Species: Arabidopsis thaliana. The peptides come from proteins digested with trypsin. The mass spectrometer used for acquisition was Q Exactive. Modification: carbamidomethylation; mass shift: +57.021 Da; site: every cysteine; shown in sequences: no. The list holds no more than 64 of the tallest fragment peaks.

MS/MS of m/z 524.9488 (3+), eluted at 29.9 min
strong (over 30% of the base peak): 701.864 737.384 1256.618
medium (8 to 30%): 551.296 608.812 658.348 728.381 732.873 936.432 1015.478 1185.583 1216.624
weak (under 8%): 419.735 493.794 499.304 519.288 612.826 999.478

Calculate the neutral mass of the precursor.
That works out to 1571.825 Da: (m/z − 1.00728) × 3.

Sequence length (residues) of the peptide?
Residue count: 15.

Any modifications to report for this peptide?
None to report.

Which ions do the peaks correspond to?
493.79 y9^2+; 551.30 y10^2+; 1216.62 y11; 608.81 y11^2+; 658.35 y12^2+; 701.86 y13^2+; 737.38 y14^2+; 1185.58 b11; 728.38 y14-H2O^2+

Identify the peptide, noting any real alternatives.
{"VASVDDLERAEVAAK": "99%"}

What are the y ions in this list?
y9, y10, y11, y12, y13 and y14.